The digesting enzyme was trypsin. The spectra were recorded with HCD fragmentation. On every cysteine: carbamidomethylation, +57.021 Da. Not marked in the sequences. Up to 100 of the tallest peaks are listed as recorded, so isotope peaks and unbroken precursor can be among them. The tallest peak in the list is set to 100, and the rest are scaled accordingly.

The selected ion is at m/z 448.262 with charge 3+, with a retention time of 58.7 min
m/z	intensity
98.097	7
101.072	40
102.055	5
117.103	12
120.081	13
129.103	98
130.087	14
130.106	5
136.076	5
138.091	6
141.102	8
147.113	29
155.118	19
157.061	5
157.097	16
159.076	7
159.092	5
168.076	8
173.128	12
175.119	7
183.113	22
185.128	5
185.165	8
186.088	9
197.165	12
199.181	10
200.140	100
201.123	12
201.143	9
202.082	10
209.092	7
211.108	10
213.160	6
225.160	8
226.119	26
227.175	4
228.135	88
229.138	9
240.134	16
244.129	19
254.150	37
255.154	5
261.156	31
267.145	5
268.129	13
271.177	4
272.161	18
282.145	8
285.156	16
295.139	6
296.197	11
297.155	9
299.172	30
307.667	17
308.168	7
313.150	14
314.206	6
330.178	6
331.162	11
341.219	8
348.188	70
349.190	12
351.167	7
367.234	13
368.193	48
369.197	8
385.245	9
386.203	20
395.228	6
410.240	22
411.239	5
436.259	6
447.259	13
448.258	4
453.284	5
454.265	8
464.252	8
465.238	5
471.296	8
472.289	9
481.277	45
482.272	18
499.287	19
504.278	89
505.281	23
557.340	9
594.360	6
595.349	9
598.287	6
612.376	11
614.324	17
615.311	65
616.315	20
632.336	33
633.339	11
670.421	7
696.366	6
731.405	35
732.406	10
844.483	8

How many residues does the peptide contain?
Peptide length = 13 residues.

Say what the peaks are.
101.072 → imm. Q
129.103 → y1-18
130.087 → y1-17
130.106 → y1-18 M+1
147.113 → y1
157.097 → int. GV
159.076 → int. AS
173.128 → int. SL-28
183.113 → int. SL-18
185.128 → int. LA
185.165 → int. IV-28
186.088 → int. QG
199.181 → int. LI-28
200.140 → a2
201.123 → int. SL
201.143 → a2 M+1
202.082 → int. SN
211.108 → b2-17
213.160 → int. IV
227.175 → int. LI
228.135 → b2
229.138 → b2 M+1
244.129 → y2-17
254.150 → int. LAS-18
255.154 → int. LAS-18 M+1
261.156 → y2
271.177 → a3
272.161 → int. LAS
282.145 → b3-17
285.156 → int. VQG
296.197 → int. SLI-18
299.172 → b3
307.667 → y6-18^2+
308.168 → y6-18^2+ M+1
314.206 → int. SLI
330.178 → y3-18
331.162 → y3-17
341.219 → int. IVQ
348.188 → y3
349.190 → y3 M+1
368.193 → b4-18
369.197 → b4-18 M+1
385.245 → int. LASL
386.203 → b4
448.258 → precursor^3+
471.296 → a5
481.277 → b5-18
499.287 → b5
504.278 → y5
505.281 → y5 M+1
594.360 → b6-18
595.349 → b6-17
612.376 → b6
614.324 → y6-18
615.311 → y6-17
616.315 → y6-17 M+1
632.336 → y6
633.339 → y6 M+1
731.405 → y7
732.406 → y7 M+1
844.483 → y8

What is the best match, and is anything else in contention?
NLASLIVQGVSNK (99%)

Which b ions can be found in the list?
b2, b3, b4, b5 and b6.

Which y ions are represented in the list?
y1, y2, y3, y5, y6, y7 and y8.

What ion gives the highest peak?
m/z 200.140 is a2: the first 2 residues (NL), charge 1+, minus CO.